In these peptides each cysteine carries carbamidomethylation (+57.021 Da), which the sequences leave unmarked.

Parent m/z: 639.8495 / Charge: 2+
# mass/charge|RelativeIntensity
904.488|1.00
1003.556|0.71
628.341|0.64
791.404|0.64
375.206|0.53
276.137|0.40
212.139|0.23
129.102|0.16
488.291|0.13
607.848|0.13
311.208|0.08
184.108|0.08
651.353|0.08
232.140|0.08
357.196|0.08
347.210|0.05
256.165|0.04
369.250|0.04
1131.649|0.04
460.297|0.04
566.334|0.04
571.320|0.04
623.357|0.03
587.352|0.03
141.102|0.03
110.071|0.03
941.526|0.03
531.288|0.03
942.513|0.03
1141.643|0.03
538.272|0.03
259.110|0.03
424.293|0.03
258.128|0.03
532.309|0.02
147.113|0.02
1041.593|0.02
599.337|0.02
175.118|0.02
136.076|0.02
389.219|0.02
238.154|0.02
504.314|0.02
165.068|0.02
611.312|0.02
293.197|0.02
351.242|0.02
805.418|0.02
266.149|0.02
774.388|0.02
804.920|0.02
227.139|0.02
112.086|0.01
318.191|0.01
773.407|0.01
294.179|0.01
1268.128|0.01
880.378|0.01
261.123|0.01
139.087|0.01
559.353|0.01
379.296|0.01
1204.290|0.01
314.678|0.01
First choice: M[+15.9949]KVIYPAVEGR
Confidence in the match: near certain
Modifications: oxidation on M1; Precursor mass error: +3.3 ppm; Intensity explained: 85%; Bonds covered: 8 of 10; Source protein: 5'-nucleotidase (NT5E, P21589); Species: Homo sapiens; Precursor neutral mass: 1277.684 Da; Residues whose order the peaks leave open: A7-E9
Fragment assignments:
  112.086 immonium R-NH3
  136.076 immonium Y
  175.118 y1
  212.139 b2-CH4SO
  232.140 y2
  258.128 b2-H2O
  259.110 b2-NH3
  261.123 int YP
  266.149 y5++
  276.137 b2
  311.208 b3-CH4SO
  347.210 a3
  357.196 b3-H2O
  375.206 b3
  424.293 b4-CH4SO
  460.297 a4
  488.291 b4
  531.288 y5
  566.334 y10++
  587.352 b5-CH4SO
  607.848 precursor-CH4SO++
  611.312 y6-NH3
  623.357 a5
  628.341 y6
  651.353 b5
  791.404 y7
  904.488 y8
  1003.556 y9
  1131.649 y10

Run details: Species sampled: Homo sapiens. The digesting enzyme was trypsin. Ion dissociation was performed by HCD.